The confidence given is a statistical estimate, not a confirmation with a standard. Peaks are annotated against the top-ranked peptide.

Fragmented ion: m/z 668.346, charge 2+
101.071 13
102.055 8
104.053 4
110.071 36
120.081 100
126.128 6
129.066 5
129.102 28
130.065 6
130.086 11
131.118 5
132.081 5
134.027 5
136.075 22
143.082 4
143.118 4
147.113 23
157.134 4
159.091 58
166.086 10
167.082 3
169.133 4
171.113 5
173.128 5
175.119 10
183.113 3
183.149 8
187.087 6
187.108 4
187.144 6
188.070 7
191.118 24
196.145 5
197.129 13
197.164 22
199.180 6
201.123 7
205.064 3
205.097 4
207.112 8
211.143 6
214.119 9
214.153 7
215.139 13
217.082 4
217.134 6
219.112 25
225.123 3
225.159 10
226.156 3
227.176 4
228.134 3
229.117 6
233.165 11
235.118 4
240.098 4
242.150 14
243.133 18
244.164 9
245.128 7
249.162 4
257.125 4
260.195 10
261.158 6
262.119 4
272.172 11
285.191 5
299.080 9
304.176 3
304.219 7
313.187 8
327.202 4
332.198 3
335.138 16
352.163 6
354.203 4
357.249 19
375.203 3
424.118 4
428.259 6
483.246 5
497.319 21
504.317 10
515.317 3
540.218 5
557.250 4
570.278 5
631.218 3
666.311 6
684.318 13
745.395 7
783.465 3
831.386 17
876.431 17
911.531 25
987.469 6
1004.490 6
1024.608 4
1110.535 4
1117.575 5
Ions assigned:
  147.113 y(1)
  260.195 y(2)
  357.249 y(3)
  745.395 y(6)
  876.431 y(7)
  1004.490 y(8)
  1117.575 y(9)
  219.112 b(2)
  332.198 b(3)
  129.102 y(1)-H2O
  130.086 y(1)-NH3
  987.469 y(8)-NH3
  191.118 a(2)
  101.071 Q immonium
  104.053 M immonium
  120.081 F immonium
Hits:
- AFLQMC[Carboxymethyl]NLPIK (prob. 99%)
Mods: carboxymethylation on C6
Chemical formula: C60H98N14O16S2
Calculated monoisotopic mass: 1334.6727 Da
Cleavages seen: 7 of 10
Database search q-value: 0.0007
Source protein: Metaxin-2 (MTX2, U3ECU0)
Organism: Callithrix jacchus
Observed mass: 1334.677 Da
Specificity: one end was not made by the enzyme
Order not fixed by the main ion series: A1-F2, C6-L8

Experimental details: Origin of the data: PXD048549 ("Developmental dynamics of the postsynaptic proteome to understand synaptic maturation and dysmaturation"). The study covers Callithrix jacchus and Mus musculus. Sample conditions: health: normal; time: adult; extract: postsynaptic density fraction. Protease: trypsin. Mass spectrometer Q Exactive HF-X, fragmentation HCD.